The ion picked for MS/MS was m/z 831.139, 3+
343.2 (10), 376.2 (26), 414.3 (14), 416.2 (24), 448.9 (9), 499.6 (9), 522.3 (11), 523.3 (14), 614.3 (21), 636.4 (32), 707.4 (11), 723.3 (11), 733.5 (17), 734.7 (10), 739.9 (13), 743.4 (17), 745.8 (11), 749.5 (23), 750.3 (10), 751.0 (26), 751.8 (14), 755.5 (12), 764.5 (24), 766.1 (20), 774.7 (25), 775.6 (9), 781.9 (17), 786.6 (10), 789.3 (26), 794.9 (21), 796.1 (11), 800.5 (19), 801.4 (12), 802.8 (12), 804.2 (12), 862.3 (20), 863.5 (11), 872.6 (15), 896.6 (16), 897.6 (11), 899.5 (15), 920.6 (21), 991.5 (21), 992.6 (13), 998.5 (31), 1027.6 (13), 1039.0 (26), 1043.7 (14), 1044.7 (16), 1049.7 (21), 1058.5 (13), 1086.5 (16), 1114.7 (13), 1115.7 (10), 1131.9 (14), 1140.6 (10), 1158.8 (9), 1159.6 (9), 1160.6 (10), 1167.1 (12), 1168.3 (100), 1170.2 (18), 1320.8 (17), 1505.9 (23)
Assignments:
636.4	b4
1039.0	y14^2
751.0	y9^2
376.2	y1
416.2	b2
749.5	b5
1049.7	b15-H2O^2
991.5	b7
862.3	b6
733.5	y2
896.6	y3
1043.7	y4
1058.5	b15^2
992.6	b7 isotope
1114.7	y5
522.3	y4^2
897.6	y3 isotope
750.3	b5 isotope
1115.7	y5 isotope
734.7	y2 isotope
448.9	y3^2
Candidate peptides:
  (tmt)-ADGYILEGSELAFYK(tmt)K(tmt) 0.99
PTMs: a TMT 6/10/11-plex tag on the N-terminus, a TMT 6/10/11-plex tag on K15 and a TMT 6/10/11-plex tag on K16; Chemical formula: C108[13C]12H186N21[15N]3O32; Backbone bonds with an ion: 10 of 15; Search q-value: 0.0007; Protein: 40S ribosomal protein S8 (PECAL_3P19810, A0A8J2SGD0); Neutral mass: 2490.395 Da; Residues whose order the peaks leave open: A1-D2, G3-Y4, G8-L11

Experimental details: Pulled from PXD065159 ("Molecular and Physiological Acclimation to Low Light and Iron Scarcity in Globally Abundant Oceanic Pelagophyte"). Sample organism: Pelagomonas calceolata. Cell pellets lysed, proteins reduced, alkylated, trypsin digested, C18 desalted, TMT10plex labelled with pooled reference channels, five sets fractionated by high-pH C18 and analysed on an LTQ Orbitrap Velos. Experimental condition: strain: CCMP1756; material: cells; medium: Aquil synthetic seawater; mixed conditions: iron replete, deplete and resupply at high and low light, day and night, plus pooled reference; fraction: 3. The peptides result from digestion with trypsin. Instrument: LTQ Orbitrap Velos (fragmentation by CID). Fragments were measured at unit resolution, so match them within 0.5 m/z.